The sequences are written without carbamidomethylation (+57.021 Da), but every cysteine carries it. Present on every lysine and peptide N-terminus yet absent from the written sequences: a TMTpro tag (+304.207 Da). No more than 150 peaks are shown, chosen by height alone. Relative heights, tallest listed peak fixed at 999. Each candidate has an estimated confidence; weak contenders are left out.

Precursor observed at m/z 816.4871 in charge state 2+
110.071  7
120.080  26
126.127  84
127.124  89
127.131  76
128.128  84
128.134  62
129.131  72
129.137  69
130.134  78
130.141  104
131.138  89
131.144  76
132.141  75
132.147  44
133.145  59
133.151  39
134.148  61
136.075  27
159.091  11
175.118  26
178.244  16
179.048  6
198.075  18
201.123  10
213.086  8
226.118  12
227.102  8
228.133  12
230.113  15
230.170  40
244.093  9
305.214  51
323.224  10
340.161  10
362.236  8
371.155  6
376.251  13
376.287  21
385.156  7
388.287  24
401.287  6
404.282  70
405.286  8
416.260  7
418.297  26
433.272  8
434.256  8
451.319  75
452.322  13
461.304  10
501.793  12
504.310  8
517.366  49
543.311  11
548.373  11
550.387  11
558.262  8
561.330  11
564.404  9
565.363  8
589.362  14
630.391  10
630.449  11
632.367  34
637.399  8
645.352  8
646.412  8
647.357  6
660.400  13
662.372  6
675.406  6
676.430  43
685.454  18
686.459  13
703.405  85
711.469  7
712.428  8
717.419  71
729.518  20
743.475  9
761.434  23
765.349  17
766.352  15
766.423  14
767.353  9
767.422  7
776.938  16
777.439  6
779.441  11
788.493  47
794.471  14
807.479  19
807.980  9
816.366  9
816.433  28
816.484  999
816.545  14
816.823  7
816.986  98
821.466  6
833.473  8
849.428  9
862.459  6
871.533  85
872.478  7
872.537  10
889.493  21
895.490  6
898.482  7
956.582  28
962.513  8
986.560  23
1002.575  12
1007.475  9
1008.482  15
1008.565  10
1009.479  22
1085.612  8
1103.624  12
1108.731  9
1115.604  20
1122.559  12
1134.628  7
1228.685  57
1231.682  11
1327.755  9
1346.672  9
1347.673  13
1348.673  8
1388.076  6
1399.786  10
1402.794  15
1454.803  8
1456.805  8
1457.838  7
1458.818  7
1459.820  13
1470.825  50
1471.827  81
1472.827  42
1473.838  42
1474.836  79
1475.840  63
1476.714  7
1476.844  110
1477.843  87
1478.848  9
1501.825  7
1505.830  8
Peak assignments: 175.12 y1 +R; 401.29 y3 +IL; 630.39 y5 +TQ; 743.48 y6 +L; 871.53 y7 +Q; 986.56 y8 +D; 1115.60 y9 +E; 1228.69 y10 +L; 404.28 b1 +V; 517.37 b2 +L; 646.41 b3 +E; 761.43 b4 +D; 889.49 b5 +Q; 1002.58 b6 +L; 1103.62 b7 +T; 1231.68 b8 +Q; 1457.84 b10 +IL; 1085.61 b7-H2O; 376.29 a1; 807.48 precursor-H2O++; 816.48 precursor++; 305.21 intact tag; 126.13 reporter; 127.12 reporter; 127.13 reporter; 128.13 reporter; 128.13 reporter; 129.13 reporter; 129.14 reporter; 130.13 reporter; 130.14 reporter; 131.14 reporter; 131.14 reporter; 132.14 reporter; 132.15 reporter; 133.15 reporter; 133.15 reporter; 134.15 reporter; 405.29 b1 13C; 807.98 precursor-H2O++ 13C; 816.99 precursor++ 13C; 872.54 y7 13C
ID: VLEDQLTQILR, probability 99%
PTMs: only the fixed ones
Molecular formula: C66[13C]7H127N17[15N]2O22
Calculated monoisotopic mass: 1630.9579 Da
Error: +1.1 ppm
Cleavages seen: 9 of 10
Stretches of unproven order: none

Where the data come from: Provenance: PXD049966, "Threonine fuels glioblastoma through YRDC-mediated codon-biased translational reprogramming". This one is from Homo sapiens. The study asks how threonine and the tRNA t6A-modifying enzyme YRDC support elevated translation in glioblastoma stem cells. Proteomes of patient-derived glioblastoma stem cells grown in control or threonine-altered medium were compared using multiplexed TMTpro labelling. The protein sample was treated with trypsin for digestion. The mass spectrometer used was Orbitrap Fusion Lumos, with HCD as the fragmentation method.